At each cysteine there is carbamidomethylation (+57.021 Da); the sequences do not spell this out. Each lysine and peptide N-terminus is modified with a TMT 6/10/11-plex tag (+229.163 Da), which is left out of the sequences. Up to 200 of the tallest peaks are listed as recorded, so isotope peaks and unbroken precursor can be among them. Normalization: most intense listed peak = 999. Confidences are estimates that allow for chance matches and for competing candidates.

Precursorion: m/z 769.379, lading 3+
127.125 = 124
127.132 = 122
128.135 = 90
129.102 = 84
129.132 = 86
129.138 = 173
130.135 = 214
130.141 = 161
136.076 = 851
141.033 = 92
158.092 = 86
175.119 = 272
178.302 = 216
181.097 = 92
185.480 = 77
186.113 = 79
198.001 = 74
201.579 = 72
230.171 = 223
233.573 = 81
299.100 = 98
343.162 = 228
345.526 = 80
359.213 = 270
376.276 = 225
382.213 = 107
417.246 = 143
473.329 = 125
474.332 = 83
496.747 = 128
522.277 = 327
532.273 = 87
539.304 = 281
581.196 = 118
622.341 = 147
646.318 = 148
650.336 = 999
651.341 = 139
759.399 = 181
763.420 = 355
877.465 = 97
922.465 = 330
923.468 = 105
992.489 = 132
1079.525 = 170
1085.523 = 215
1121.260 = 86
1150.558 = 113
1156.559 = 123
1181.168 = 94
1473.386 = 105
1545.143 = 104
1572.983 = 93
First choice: EYQLNDSAAYYLNDLER (0.99)
Modified residues: only the fixed ones | Molecular formula: C99[13C]4H153N24[15N]O35 | Calculated monoisotopic mass: 2305.1065 Da | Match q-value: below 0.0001 | Organism: Mus musculus | Measured neutral mass: 2305.115 Da | Stretches of unproven order: L15-E16
Ion assignments:
ion	m/z
reporter ion	127.125
reporter ion	127.132
reporter ion	128.135
reporter ion	129.132
reporter ion	129.138
reporter ion	130.135
reporter ion	130.141
imm. Y	136.076
y1-17	158.092
y1	175.119
whole tag	230.171
internal-LND	343.162
b1	359.213
y3	417.246
b2	522.277
y4	532.273
a3	622.341
y5	646.318
b3	650.336
b3 13C	651.341
y6	759.399
b4	763.420
b5	877.465
y7	922.465
y7 13C	923.468
b6	992.489
b7	1079.525
y8	1085.523
b8	1150.558
y9	1156.559

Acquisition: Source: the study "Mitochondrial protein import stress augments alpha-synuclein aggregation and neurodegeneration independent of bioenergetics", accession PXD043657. The sample was taken from Mus musculus. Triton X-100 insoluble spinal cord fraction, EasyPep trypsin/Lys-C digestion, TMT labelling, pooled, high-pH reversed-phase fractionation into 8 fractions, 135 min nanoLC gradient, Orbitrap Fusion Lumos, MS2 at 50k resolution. Experimental condition: material: spinal cord, Triton X-100 insoluble fraction; extract: 0.5% Triton X-100 insoluble fraction. The proteins were cleaved with trypsin. Instrument for these spectra: Orbitrap Fusion Lumos.